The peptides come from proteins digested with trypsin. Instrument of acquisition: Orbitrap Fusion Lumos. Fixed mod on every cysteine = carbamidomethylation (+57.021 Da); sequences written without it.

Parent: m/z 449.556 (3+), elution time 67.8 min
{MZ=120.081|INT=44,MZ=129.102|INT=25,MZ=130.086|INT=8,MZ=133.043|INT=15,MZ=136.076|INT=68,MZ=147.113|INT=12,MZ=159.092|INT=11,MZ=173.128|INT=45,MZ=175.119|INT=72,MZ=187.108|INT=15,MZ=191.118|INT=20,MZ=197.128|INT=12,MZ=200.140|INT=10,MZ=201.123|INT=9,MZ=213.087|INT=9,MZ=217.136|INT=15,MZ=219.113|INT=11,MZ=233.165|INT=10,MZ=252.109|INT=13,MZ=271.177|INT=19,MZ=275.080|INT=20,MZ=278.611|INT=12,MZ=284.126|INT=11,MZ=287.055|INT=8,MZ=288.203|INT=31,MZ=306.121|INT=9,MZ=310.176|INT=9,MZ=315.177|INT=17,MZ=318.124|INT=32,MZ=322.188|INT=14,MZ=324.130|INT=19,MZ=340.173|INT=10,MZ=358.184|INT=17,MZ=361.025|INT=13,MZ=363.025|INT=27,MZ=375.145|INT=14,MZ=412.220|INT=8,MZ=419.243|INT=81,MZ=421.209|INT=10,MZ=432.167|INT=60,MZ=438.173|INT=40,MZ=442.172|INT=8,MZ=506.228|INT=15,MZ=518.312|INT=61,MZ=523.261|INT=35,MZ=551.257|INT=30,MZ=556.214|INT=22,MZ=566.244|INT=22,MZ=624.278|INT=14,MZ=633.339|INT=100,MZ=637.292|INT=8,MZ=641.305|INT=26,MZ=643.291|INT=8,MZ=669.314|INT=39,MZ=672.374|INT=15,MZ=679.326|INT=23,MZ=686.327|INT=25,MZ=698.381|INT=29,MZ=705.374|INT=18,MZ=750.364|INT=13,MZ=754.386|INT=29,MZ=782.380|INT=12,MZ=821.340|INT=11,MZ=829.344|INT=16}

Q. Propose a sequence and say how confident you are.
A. GEHNLYDVMIR
Conf.: almost certain

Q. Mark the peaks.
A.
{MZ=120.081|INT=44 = ?,MZ=129.102|INT=25 = ?,MZ=130.086|INT=8 = ?,MZ=133.043|INT=15 = ?,MZ=136.076|INT=68 = imm Y,MZ=147.113|INT=12 = ?,MZ=159.092|INT=11 = ?,MZ=173.128|INT=45 = ?,MZ=175.119|INT=72 = y1,MZ=187.108|INT=15 = ?,MZ=191.118|INT=20 = ?,MZ=197.128|INT=12 = ?,MZ=200.140|INT=10 = ?,MZ=201.123|INT=9 = ?,MZ=213.087|INT=9 = ?,MZ=217.136|INT=15 = ?,MZ=219.113|INT=11 = ?,MZ=233.165|INT=10 = ?,MZ=252.109|INT=13 = ?,MZ=271.177|INT=19 = y2-NH3,MZ=275.080|INT=20 = ?,MZ=278.611|INT=12 = ?,MZ=284.126|INT=11 = ?,MZ=287.055|INT=8 = ?,MZ=288.203|INT=31 = y2,MZ=306.121|INT=9 = b3-H2O,MZ=310.176|INT=9 = ?,MZ=315.177|INT=17 = ?,MZ=318.124|INT=32 = ?,MZ=322.188|INT=14 = ?,MZ=324.130|INT=19 = b3,MZ=340.173|INT=10 = ?,MZ=358.184|INT=17 = ?,MZ=361.025|INT=13 = ?,MZ=363.025|INT=27 = ?,MZ=375.145|INT=14 = ?,MZ=412.220|INT=8 = ?,MZ=419.243|INT=81 = y3,MZ=421.209|INT=10 = ?,MZ=432.167|INT=60 = ?,MZ=438.173|INT=40 = b4,MZ=442.172|INT=8 = ?,MZ=506.228|INT=15 = internal NLYD,MZ=518.312|INT=61 = y4,MZ=523.261|INT=35 = a5,MZ=551.257|INT=30 = b5,MZ=556.214|INT=22 = ?,MZ=566.244|INT=22 = ?,MZ=624.278|INT=14 = ?,MZ=633.339|INT=100 = y5,MZ=637.292|INT=8 = ?,MZ=641.305|INT=26 = ?,MZ=643.291|INT=8 = ?,MZ=669.314|INT=39 = ?,MZ=672.374|INT=15 = ?,MZ=679.326|INT=23 = ?,MZ=686.327|INT=25 = ?,MZ=698.381|INT=29 = ?,MZ=705.374|INT=18 = ?,MZ=750.364|INT=13 = ?,MZ=754.386|INT=29 = ?,MZ=782.380|INT=12 = ?,MZ=821.340|INT=11 = ?,MZ=829.344|INT=16 = b7}

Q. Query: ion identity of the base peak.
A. For m/z 633.339, the assignment is y5: the last 5 residues (DVMIR), charge 1+.

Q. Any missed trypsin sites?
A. None present.

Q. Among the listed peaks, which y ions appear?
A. y1, y2, y3, y4 and y5.

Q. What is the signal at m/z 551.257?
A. The ion at m/z 551.257 is b5, corresponding to the first 5 residues (GEHNL), charge 1+.